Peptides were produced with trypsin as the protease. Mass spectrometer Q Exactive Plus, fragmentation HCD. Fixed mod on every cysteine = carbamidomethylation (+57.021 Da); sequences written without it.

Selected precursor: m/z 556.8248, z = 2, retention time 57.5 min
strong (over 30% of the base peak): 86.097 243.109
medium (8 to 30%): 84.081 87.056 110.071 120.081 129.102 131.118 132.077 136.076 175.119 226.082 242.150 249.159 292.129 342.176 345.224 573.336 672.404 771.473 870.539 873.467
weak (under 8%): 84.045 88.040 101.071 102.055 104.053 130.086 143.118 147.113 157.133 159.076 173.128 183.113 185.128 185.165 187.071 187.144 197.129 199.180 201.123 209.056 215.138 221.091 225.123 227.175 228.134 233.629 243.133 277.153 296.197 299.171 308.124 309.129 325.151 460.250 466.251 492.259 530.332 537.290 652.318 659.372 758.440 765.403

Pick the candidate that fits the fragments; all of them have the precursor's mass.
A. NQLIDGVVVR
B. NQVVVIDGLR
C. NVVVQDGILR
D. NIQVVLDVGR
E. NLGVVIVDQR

Pick B, NQVVVIDGLR. A count of matched b and y ions gives 3 for A, 9 for B, 2 for C, 2 for D and 2 for E.

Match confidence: 0.99
Interpreted peaks:
imm. Q-NH3: 84.045
imm. L/I: 86.097
a1: 87.056
imm. D: 88.040
imm. Q: 101.071
y1: 175.119
b2-NH3: 226.082
internal-QV: 228.134
b2: 243.109
b3-NH3: 325.151
b3: 342.176
y3: 345.224
y4: 460.250
y5: 573.336
y6: 672.404
y7: 771.473
y8: 870.539